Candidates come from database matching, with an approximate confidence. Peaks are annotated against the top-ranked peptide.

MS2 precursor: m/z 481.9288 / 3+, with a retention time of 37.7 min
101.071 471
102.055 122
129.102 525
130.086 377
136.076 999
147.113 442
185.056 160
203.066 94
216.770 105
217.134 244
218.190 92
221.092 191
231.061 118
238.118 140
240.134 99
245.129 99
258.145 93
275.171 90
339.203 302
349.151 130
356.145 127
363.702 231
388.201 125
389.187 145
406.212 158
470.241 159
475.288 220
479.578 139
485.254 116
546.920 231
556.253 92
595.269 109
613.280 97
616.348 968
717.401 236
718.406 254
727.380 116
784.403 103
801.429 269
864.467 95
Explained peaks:
147.113	y1
275.171	y2
475.288	y4
718.406	y7
258.145	b2
613.280	b5
129.102	y1-H2O
130.086	y1-NH3
240.134	b2-H2O
595.269	b5-H2O
102.055	a1
356.145	int(PEE)
101.071	Imm-Q
Peptide call: EKPEELGSVTVQK
Reliability: confident, 99%
Runners-up: none in contention
PTMs: none; Theoretical neutral mass: 1442.7617 Da; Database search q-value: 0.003; From protein: Mitochondrial carrier homolog 2 (Mtch2, Q791V5); Protein's organism: Mus musculus

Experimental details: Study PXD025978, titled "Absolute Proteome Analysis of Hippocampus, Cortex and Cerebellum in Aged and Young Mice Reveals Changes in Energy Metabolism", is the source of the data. Sample from Mus musculus. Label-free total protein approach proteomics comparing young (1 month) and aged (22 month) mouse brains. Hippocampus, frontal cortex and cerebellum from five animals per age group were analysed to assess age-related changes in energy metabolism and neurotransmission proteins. The sample: strain: C57BL/10J; extract: SDS lysate, MED FASP LysC and trypsin digest. The peptides result from digestion with trypsin. Spectra from Q Exactive HF, fragmentation method HCD.